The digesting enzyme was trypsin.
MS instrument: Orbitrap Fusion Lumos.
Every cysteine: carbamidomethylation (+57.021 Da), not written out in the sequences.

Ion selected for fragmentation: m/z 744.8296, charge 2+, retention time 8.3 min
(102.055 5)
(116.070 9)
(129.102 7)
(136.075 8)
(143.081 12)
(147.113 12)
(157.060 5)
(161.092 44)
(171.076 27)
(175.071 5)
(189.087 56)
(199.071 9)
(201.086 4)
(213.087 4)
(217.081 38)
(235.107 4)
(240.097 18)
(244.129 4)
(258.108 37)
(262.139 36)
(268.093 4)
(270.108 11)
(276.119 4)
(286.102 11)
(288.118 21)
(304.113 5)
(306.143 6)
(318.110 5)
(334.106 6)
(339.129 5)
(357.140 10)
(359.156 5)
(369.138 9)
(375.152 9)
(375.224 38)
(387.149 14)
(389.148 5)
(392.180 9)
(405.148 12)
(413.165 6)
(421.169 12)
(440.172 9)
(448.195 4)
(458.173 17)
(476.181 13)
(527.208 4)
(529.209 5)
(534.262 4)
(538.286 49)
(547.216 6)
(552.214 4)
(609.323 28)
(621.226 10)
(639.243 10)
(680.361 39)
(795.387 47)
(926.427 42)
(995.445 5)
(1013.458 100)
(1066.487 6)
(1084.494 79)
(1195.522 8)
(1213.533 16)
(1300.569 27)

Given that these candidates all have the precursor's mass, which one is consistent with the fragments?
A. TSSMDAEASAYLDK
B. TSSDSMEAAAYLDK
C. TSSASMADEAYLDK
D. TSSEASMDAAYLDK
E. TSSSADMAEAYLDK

Answer: D, TSSEASMDAAYLDK. In terms of matched b and y ions, the counts are 9 for A, 10 for B, 9 for C, 14 for D and 9 for E.

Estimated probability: 99%
Matched peaks:
mz,ion
102.06,imm(E)
129.10,y1-H2O
136.08,imm(Y)
143.08,internal-AA
147.11,y1
157.06,internal-SS-H2O
161.09,a2
171.08,b2-H2O
175.07,internal-SS
189.09,b2
199.07,internal-SE-H2O
201.09,internal-EA
217.08,internal-SE
235.11,internal-AY
244.13,y2-H2O
258.11,b3-H2O
262.14,y2
270.11,internal-SEA-H2O
276.12,b3
286.10,internal-SSE-H2O
288.12,internal-SEA
304.11,internal-SSE
306.14,internal-AAY
318.11,internal-MDA
334.11,internal-SMD
375.15,internal-SSEA
375.22,y3
387.15,b4-H2O
389.15,internal-MDAA
392.18,internal-YLD
421.17,internal-DAAY
538.29,y4
609.32,y5
680.36,y6
795.39,y7
926.43,y8
995.45,y9-H2O
1013.46,y9
1066.49,y10-H2O
1084.49,y10
1195.52,y11-H2O
1213.53,y11
1300.57,y12